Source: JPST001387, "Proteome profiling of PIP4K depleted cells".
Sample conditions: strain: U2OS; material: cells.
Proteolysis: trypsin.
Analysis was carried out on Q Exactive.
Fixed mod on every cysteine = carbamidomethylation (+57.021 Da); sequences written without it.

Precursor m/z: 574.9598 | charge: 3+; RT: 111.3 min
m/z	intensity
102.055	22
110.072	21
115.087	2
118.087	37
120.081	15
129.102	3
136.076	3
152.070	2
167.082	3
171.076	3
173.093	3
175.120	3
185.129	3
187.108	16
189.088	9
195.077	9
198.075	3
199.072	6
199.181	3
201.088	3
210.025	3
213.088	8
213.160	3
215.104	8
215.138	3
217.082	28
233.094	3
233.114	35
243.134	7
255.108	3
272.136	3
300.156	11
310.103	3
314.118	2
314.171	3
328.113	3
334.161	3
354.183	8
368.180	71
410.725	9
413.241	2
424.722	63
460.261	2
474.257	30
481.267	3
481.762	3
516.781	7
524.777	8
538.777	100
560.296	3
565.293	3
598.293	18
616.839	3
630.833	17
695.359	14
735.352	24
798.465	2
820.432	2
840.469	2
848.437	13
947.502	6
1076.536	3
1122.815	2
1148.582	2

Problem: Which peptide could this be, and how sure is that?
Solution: {"DRPSAAHIVEALETDV": "99%"}

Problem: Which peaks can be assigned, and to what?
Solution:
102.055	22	E immonium
110.072	21	H immonium
115.087	2	unknown
118.087	37	y1
120.081	15	unknown
129.102	3	unknown
136.076	3	unknown
152.070	2	unknown
167.082	3	unknown
171.076	3	unknown
173.093	3	int. EA-28
175.120	3	unknown
185.129	3	int. AL
187.108	16	unknown
189.088	9	int. TD-28
195.077	9	unknown
198.075	3	unknown
199.072	6	int. TD-18
199.181	3	unknown
201.088	3	int. EA
210.025	3	unknown
213.088	8	unknown
213.160	3	int. IV
215.104	8	y2-18
215.138	3	int. LE-28
217.082	28	int. TD
233.094	3	unknown
233.114	35	y2
243.134	7	int. LE
255.108	3	b2-17
272.136	3	b2
300.156	11	int. VEA
310.103	3	unknown
314.118	2	unknown
314.171	3	int. EAL
328.113	3	unknown
334.161	3	y3
354.183	8	unknown
368.180	71	b7^2+
410.725	9	unknown
413.241	2	int. IVEA
424.722	63	b8^2+
460.261	2	unknown
474.257	30	b9^2+
481.267	3	unknown
481.762	3	unknown
516.781	7	unknown
524.777	8	unknown
538.777	100	b10^2+
560.296	3	unknown
565.293	3	b11-18^2+
598.293	18	b6
616.839	3	unknown
630.833	17	b12^2+
695.359	14	b13^2+
735.352	24	b7
798.465	2	unknown
820.432	2	unknown
840.469	2	unknown
848.437	13	b8
947.502	6	b9
1076.536	3	unknown
1122.815	2	unknown
1148.582	2	unknown

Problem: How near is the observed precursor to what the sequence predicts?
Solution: The computed m/z is 574.9601; the error is therefore -0.5 ppm.

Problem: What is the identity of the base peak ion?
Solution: The ion b10^2+ accounts for m/z 538.777: the first 10 residues (DRPSAAHIVE), charge 2+.

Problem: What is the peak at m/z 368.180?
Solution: m/z 368.180 = b7^2+; the first 7 residues (DRPSAAH), charge 2+.